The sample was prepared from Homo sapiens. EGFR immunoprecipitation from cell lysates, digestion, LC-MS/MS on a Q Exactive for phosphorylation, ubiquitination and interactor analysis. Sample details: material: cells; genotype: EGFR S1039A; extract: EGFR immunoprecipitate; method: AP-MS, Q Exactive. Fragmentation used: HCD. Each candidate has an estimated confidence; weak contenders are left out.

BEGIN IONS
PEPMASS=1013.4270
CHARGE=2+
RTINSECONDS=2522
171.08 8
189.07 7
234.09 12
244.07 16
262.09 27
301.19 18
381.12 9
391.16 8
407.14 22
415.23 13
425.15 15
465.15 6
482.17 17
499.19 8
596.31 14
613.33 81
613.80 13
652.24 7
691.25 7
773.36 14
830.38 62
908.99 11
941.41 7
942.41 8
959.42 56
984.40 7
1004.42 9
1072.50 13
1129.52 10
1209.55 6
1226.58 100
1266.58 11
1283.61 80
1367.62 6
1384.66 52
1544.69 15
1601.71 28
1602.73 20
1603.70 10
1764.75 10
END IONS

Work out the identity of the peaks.
301.19: y3 +GPK | 415.23: y4 +N | 613.33: y6 +PT | 773.36: y7 +C[Carbamidomethyl] | 830.38: y8 +G | 959.42: y9 +E | 1072.50: y10 +L | 1129.52: y11 +G | 1226.58: y12 +P | 613.80: y12 2+ | 1283.61: y13 +G | 1384.66: y14 +T | 1544.69: y15 +C[Carbamidomethyl] | 1601.71: y16 +G | 262.09: b2 +C[Carbamidomethyl]T | 425.15: b3 +Y | 482.17: b4 +G | 596.31: y6-NH3 | 941.41: y9-H2O | 942.41: y9-NH3 | 1209.55: y12-NH3 | 1266.58: y13-NH3 | 1367.62: y14-NH3 | 244.07: b2-H2O | 407.14: b3-H2O | 234.09: a2 | 1004.42: precursor-H2O 2+ | 381.12: internal YGC[Carbamidomethyl]

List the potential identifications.
1. C[Carbamidomethyl]TYGC[Carbamidomethyl]TGPGLEGC[Carbamidomethyl]PTNGPK | 99%

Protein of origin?
Epidermal growth factor receptor (EGFR, P00533), residues 624 to 642.

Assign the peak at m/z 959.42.
m/z 959.42 is identified as y9, representing the last 9 residues (EGCPTNGPK), charge 1+.

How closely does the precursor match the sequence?
theoretical_mz=1013.4268; error=+0.2 ppm.

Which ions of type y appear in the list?
y3, y4, y6, y7, y8, y9, y10, y11, y12, y13, y14, y15 and y16.